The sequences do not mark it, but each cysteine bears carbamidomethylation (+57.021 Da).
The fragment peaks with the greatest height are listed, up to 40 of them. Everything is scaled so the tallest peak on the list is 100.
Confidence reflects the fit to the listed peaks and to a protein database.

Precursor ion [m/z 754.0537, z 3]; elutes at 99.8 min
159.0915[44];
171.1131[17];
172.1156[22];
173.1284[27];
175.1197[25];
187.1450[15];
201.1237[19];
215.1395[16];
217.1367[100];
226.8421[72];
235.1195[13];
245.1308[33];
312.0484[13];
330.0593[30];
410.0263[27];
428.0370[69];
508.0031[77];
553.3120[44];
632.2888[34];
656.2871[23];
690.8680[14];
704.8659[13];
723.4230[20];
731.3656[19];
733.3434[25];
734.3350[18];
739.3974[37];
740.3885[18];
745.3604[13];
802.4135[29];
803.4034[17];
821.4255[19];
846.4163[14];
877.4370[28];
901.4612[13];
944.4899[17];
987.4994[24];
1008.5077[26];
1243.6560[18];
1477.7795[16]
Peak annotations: y1 175.12, a2 217.14, b2 245.13, y13++ 690.87, y7 731.37, y14++ 739.40, y8 802.41, y9 901.46, y18++ 1008.51, y12 1243.66, y14 1477.78
Top candidate: MIEFVYPHTQLVAGVDEVGR 0.90
Theoretical neutral mass: 2259.1358 Da | Precursor mass error: +1.5 ppm | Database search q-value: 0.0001 | Protein match: Ribonuclease HII (rnhB, Q8X8X6) | Position in protein: 1-20 | Organism: Escherichia coli | Measured neutral mass: 2259.139 Da | Stretches of unproven order: M1-I2, E3-Y6, T9-L11, G14-G19

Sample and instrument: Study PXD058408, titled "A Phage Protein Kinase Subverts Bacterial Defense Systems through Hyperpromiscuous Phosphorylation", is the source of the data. Sampled organism(s): Escherichia coli. Cells were lysed in guanidinium buffer, proteins precipitated on filter plates and digested with trypsin, and phosphopeptides enriched with Fe-NTA beads. The sample: material: cells. The digestion used trypsin. Method used for fragmentation: HCD.